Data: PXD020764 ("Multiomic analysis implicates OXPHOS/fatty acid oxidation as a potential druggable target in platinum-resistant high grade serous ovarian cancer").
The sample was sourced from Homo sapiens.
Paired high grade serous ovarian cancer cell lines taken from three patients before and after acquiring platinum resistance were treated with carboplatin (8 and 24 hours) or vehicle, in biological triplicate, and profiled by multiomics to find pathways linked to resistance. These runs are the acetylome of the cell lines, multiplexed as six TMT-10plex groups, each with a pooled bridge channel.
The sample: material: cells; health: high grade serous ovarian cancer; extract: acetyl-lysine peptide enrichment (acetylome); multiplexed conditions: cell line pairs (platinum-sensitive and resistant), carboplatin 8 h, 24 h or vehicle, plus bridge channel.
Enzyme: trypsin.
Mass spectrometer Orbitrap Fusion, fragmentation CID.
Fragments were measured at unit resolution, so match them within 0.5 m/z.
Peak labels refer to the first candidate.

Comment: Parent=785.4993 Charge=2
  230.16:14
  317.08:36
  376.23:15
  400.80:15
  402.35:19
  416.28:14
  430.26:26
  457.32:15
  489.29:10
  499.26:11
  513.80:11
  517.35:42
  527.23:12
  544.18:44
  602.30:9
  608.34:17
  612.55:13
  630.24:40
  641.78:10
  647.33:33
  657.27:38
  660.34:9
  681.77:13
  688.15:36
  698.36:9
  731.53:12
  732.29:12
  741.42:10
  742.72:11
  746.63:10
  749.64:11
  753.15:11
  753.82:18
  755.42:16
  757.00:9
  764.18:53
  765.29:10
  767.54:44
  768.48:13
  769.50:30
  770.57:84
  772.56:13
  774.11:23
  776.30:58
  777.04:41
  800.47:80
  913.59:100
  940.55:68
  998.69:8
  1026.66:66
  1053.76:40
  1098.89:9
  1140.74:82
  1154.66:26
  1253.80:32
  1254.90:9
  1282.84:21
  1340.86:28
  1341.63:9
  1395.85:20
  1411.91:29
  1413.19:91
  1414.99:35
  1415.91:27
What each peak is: y3 +QLR = 416.28, y4 +Q = 544.18, y5 +I = 657.27, y6 +L = 770.57, y7 +K(ac) = 940.55, y8 +L = 1053.76, y9 +S = 1140.74, y10 +L = 1253.80, b1 +(tmt)-S = 317.08, b2 +L = 430.26, b3 +S = 517.35, b4 +L = 630.24, b5 +K(ac) = 800.47, b5++ = 400.80, b6 +L = 913.59, b6++ = 457.32, b7 +I = 1026.66, b8 +Q = 1154.66, b9 +Q = 1282.84, b10 +L = 1395.85, b3-H2O = 499.26, b4-H2O = 612.55, a2 = 402.35, a3 = 489.29, a4 = 602.30, a7 = 998.69, y4-NH3 or y8++ = 527.23, p-H2O++ = 776.30, y10 isotope = 1254.90
First choice: (tmt)-SLSLK(ac)LIQQLR
Confidence in the match: very strong
PTMs: a TMT 6/10/11-plex tag on the N-terminus and acetylation on K5
Elemental formula: C68[13C]4H129N18[15N]O19
Share of listed intensity explained: 58%
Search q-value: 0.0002
Observed mass: 1568.984 Da